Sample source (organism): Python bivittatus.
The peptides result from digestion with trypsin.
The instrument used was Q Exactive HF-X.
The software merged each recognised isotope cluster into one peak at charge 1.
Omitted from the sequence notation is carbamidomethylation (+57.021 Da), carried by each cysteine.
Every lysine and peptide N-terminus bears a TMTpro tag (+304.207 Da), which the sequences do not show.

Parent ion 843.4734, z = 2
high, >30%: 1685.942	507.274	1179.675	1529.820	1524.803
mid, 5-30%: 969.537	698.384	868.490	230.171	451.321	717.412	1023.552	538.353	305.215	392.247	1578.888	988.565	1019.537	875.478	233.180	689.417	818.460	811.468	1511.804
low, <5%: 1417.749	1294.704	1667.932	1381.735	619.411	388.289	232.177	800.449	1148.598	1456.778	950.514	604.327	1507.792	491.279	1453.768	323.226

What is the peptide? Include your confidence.
SDPITGLCSK - near certain, 99%

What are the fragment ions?
451.32 [y1], 538.35 [y2], 698.38 [y3], 811.47 [y4], 868.49 [y5], 969.54 [y6], 1179.68 [y8], 1294.70 [y9], 392.25 [b1], 507.27 [b2], 604.33 [b3], 717.41 [b4], 818.46 [b5], 875.48 [b6], 988.57 [b7], 1148.60 [b8], 800.45 [b5-H2O], 689.42 [a4], 1685.94 [parent], 305.22 [whole tag]

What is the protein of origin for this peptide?
Cytochrome c oxidase subunit 4 (LOC103060447, A0A9F2KVP4), residues 151 to 160.

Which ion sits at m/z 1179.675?
m/z 1179.675 corresponds to y8, i.e. the last 8 residues (PITGLCSK), charge 1+.

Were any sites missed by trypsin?
There are none.

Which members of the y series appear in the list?
y1, y2, y3, y4, y5, y6, y8 and y9.